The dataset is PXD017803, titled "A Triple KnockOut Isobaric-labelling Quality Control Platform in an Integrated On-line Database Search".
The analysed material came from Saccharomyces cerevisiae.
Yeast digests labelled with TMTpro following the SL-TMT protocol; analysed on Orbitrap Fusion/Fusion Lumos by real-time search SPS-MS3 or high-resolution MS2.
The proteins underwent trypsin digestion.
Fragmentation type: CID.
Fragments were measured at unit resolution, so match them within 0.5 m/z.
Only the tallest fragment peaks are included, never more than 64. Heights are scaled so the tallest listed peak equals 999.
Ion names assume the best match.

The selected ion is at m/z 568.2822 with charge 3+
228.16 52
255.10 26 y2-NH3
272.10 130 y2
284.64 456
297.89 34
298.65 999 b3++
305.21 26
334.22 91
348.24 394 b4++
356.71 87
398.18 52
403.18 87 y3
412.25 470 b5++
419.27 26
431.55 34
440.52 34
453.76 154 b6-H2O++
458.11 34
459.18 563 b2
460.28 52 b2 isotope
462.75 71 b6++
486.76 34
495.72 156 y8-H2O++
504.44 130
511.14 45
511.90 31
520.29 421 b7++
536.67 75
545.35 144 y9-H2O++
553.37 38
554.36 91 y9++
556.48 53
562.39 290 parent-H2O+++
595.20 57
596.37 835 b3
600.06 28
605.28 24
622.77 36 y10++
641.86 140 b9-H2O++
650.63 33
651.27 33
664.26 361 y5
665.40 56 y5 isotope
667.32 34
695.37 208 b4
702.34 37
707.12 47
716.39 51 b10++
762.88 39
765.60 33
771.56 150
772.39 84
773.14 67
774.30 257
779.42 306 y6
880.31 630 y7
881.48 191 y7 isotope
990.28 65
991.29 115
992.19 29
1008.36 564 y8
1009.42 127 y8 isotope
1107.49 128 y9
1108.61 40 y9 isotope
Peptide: (+304.21)-PGHVQTDC(+57.02)TMPR
Estimated confidence: 0.99
Competing matches: none found
Mods: an iTRAQ 8-plex tag on the N-terminus and carbamidomethylation on C8 | Theoretical neutral mass: 1701.8234 Da | Error: +0.8 ppm | Matched intensity: 76% | Backbone bonds with an ion: 8 of 11 | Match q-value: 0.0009 | Protein match: Zinc finger protein GIS2 (GIS2, P53849) | Protein's organism: Saccharomyces cerevisiae | Order not fixed by the main ion series: P1-G2, C8-T9, P11-R12